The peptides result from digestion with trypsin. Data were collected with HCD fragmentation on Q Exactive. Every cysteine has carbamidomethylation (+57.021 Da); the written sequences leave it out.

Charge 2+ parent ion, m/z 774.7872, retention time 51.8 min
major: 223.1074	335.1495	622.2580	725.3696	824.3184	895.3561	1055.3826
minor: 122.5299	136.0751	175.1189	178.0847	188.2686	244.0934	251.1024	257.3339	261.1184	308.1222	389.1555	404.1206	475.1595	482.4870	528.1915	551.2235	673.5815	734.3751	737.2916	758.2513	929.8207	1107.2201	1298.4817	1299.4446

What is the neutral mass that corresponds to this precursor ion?
Subtract 1.00728 from the m/z and multiply the result by 2: 1547.560 Da.

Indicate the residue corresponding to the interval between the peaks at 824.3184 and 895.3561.
The distance between the peaks is 71.0377, which fits the residue mass of alanine (A), 71.0371.

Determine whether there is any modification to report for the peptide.
No reportable modification.

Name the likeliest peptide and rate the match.
SYGGECASDATDCR
Probability: 99%
Lower-ranked matches: none in contention

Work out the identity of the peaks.
175.1189: y1, 335.1495: y2, 551.2235: y4, 622.2580: y5, 737.2916: y6, 824.3184: y7, 895.3561: y8, 1055.3826: y9, 528.1915: y9^2+, 1298.4817: y12, 251.1024: b2, 308.1222: b3, 223.1074: a2, 244.0934: int GGE, 404.1206: int GGEC, 136.0751: Y immonium

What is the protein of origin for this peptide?
Agrin (TRIADDRAFT_57635, B3S003, Trichoplax adhaerens), residues 285 to 298.